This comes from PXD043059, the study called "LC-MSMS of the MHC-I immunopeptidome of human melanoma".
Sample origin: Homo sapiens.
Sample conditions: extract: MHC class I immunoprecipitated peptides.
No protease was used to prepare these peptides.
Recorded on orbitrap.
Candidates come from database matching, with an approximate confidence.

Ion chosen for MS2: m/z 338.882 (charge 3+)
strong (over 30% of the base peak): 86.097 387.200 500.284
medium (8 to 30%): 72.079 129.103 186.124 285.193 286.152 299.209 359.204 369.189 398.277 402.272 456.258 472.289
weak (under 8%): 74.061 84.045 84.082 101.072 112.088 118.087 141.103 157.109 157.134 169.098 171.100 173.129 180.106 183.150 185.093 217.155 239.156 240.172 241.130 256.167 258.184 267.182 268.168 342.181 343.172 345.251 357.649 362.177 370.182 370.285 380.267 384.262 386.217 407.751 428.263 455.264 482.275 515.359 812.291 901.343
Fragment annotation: y1 +V (118.087), y2 +V (217.155), y3 +K (345.251), y3^2+ (173.129), y4 +G (402.272), y5 +L (515.359), y5^2+ (258.184), b2 +RE (286.152), b3 +T (387.200), b4 +L (500.284), y4-18 (384.262), b3-18 (369.189), b4-18 (482.275), a3 (359.204), a4 (472.289), internal GK (186.124), internal GKV (285.193), internal LGK (299.209), internal LGKV (398.277), imm(V) (72.079), imm(T) (74.061), imm(E-18) (84.045), imm(K-17) (84.082), imm(L/I) (86.097), imm(R-17) (112.088)
Best candidate: RETLLGKVV - confident
Calculated mass: 1013.6233 Da
Protein match: Telomere length regulation protein TEL2 homolog (TELO2, Q9Y4R8)
Protein's organism: Homo sapiens
Precursor neutral mass: 1013.624 Da
Residues the ladder does not order: R1-E2